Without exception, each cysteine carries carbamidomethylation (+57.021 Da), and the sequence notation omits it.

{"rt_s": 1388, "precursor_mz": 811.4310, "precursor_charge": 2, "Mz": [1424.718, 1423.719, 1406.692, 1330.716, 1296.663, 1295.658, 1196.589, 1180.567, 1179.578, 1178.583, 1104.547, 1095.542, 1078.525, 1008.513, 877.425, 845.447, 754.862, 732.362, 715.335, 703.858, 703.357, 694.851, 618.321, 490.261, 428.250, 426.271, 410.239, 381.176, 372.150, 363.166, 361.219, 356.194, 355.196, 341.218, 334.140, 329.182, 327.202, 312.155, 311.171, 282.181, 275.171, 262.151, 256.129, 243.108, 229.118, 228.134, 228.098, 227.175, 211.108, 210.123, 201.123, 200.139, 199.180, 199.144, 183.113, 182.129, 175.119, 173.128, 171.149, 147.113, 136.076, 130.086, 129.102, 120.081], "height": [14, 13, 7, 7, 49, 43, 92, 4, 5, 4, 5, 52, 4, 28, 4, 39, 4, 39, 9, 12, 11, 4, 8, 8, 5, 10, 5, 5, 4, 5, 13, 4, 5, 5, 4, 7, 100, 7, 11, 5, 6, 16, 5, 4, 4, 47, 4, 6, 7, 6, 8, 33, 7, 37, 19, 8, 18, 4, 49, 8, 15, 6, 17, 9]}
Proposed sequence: VVQVTSYINQEVSR [0.99]
Matched intensity: 85%
Bond coverage: 12 of 13
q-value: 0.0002
Protein match: TldD protein (tldD, B5Y9Y2)
Protein's organism: Coprothermobacter proteolyticus
Measured neutral mass: 1620.847 Da
Order not shown by the fragments: none
Peaks accounted for: {"327.20": "b3", "1196.59": "y10", "1095.54": "y9", "171.15": "a2", "1296.66": "y11 M+1", "228.13": "internal-VQ", "1295.66": "y11", "732.36": "y6", "845.45": "y7", "199.14": "b2", "200.14": "internal-VQ-CO", "1008.51": "y8", "183.11": "internal-VT-H2O", "175.12": "y1", "262.15": "y2", "136.08": "Imm-Y", "1424.72": "y12 M+1", "361.22": "y3", "1423.72": "y12", "703.86": "y12-H2O 2+ M+1", "311.17": "internal-QVT-H2O", "703.36": "y12-H2O 2+", "426.27": "b4", "715.34": "y6-NH3", "490.26": "y4", "618.32": "y5", "201.12": "internal-VT", "1406.69": "y12-NH3", "329.18": "internal-QVT", "211.11": "internal-EV-H2O", "428.25": "internal-VQVT", "1179.58": "y10-H2O M+1", "229.12": "internal-EV", "372.15": "internal-NQE", "1078.53": "y9-NH3", "356.19": "internal-INQ", "243.11": "internal-NQ", "173.13": "internal-VT-CO", "1178.58": "y10-H2O"}

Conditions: Conditions of this sample: organism: SEM1b microbial consortium (Ruminiclostridium thermocellum, Coprothermobacter proteolyticus, Methanothermobacter thermautotrophicus and others); material: cells from culture; medium: spruce cellulose medium; time: 13 h. Cleavage enzyme: trypsin. Instrument: Q Exactive; fragmentation: HCD.